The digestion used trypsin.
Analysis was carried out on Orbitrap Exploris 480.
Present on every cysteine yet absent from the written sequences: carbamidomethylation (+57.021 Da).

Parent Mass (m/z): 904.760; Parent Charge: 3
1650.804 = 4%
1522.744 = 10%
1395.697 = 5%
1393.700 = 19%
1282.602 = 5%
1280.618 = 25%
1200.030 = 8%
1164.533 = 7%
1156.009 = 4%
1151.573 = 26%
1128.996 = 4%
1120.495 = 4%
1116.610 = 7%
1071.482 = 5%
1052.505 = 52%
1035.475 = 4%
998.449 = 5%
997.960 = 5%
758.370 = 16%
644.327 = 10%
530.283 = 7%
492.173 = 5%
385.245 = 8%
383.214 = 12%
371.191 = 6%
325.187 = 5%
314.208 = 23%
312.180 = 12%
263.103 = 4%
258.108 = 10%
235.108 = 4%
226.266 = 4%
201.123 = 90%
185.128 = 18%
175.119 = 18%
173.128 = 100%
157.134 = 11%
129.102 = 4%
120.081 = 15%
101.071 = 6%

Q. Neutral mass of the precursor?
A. 2711.258 Da. Working: subtract the proton mass 1.00728 from the m/z, then multiply by 3.

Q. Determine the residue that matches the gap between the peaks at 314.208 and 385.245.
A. Difference 71.037, in line with alanine (A) (residue mass 71.037).

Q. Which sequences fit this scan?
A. TVIAADFDNDQELEVFFNNFAHR (0.99)

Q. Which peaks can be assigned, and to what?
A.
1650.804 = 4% y13
1522.744 = 10% y12
1395.697 = 5% none
1393.700 = 19% y11
1282.602 = 5% none
1280.618 = 25% y10
1200.030 = 8% y20^2+
1164.533 = 7% none
1156.009 = 4% y19-NH3^2+
1151.573 = 26% y9
1128.996 = 4% y18^2+
1120.495 = 4% y18-NH3^2+
1116.610 = 7% none
1071.482 = 5% y17^2+
1052.505 = 52% y8
1035.475 = 4% y8-NH3
998.449 = 5% none
997.960 = 5% y16^2+
758.370 = 16% y6
644.327 = 10% y5
530.283 = 7% y4
492.173 = 5% int DFDN
385.245 = 8% b4
383.214 = 12% y3
371.191 = 6% int QEL
325.187 = 5% none
314.208 = 23% b3
312.180 = 12% y2
263.103 = 4% int DF
258.108 = 10% int QE
235.108 = 4% int DF-CO
226.266 = 4% none
201.123 = 90% b2
185.128 = 18% int IA
175.119 = 18% y1
173.128 = 100% a2
157.134 = 11% int IA-CO
129.102 = 4% none
120.081 = 15% F immonium
101.071 = 6% Q immonium

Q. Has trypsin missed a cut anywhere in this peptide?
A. No site was missed.

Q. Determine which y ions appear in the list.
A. y1, y2, y3, y4, y5, y6, y8, y9, y10, y11, y12, y13, y16, y17, y18 and y20.